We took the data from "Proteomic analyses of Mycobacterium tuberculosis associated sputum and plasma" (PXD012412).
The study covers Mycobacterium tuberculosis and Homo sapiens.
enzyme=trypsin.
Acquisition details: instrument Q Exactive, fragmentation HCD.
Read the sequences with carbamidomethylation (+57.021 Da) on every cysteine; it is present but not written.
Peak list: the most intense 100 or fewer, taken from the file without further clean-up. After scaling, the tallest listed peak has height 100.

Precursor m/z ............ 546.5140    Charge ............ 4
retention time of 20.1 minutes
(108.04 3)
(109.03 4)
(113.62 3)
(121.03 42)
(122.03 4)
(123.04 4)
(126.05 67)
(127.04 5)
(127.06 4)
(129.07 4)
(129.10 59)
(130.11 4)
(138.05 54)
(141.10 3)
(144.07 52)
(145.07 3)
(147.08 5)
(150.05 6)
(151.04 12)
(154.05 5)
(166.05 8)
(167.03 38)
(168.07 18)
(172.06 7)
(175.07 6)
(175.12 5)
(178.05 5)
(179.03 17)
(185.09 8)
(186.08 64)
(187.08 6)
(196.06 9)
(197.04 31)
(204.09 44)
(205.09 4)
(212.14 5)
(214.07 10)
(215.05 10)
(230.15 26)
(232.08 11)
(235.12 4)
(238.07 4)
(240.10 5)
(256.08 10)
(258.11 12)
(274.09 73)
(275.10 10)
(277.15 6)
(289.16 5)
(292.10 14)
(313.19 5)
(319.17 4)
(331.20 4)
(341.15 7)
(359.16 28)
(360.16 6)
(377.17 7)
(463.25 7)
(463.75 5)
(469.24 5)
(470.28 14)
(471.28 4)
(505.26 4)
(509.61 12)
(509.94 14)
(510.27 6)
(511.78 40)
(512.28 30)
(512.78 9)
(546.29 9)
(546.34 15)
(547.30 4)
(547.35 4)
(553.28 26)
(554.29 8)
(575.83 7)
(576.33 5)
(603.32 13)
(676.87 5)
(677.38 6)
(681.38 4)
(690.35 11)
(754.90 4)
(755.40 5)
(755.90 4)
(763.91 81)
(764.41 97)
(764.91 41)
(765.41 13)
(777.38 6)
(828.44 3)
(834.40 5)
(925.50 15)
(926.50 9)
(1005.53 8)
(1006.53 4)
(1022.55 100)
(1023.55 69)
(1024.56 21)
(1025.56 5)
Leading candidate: SSTTKPPFKPHGSR + O-linked sugar of composition HexNAc1Hex1NeuAc1 (+656.228 Da) (site open)
Chance of being right: 90%
Lower-ranked matches: -
Observed mass: 2182.027 Da
Fragment annotation: 138.05 HexNAc fragment oxonium; 144.07 HexNAc fragment oxonium; 145.07 HexNAc fragment oxonium 13C; 147.08 a2; 168.07 HexNAc-2H2O oxonium; 175.07 b2; 175.12 y1; 186.08 HexNAc-H2O oxonium; 187.08 HexNAc-H2O oxonium 13C; 204.09 HexNAc oxonium; 205.09 HexNAc oxonium 13C; 212.14 internal-TK-H2O; 230.15 internal-TK; 235.12 internal-PH; 258.11 b3-H2O; 274.09 NeuAc-H2O oxonium; 275.10 NeuAc-H2O oxonium 13C; 277.15 y5(2+); 292.10 NeuAc oxonium; 313.19 internal-TTK-H2O; 319.17 y3; 331.20 internal-TTK; 359.16 b4-H2O; 360.16 b4-H2O 13C; 377.17 b4; 463.25 y8(2+); 463.75 y8(2+) 13C; 470.28 internal-KPPF; 471.28 internal-KPPF 13C; 505.26 b5; 509.61 Y0(3+); 509.94 Y0(3+) 13C; 510.27 Y0(3+) 13C2; 511.78 y9(2+); 512.28 y9(2+) 13C; 512.78 y9(2+) 13C2; 553.28 y5; 554.29 y5 13C; 575.83 y10(2+); 576.33 y10(2+) 13C; 676.87 y12(2+); 677.38 y12(2+) 13C; 681.38 y6; 763.91 Y0(2+); 764.41 Y0(2+) 13C; 764.91 Y0(2+) 13C2; 765.41 Y0(2+) 13C3; 828.44 y7; 925.50 y8; 926.50 y8 13C; 1005.53 y9-NH3; 1006.53 y9-NH3 13C; 1022.55 y9; 1023.55 y9 13C; 1024.56 y9 13C2; 1025.56 y9 13C3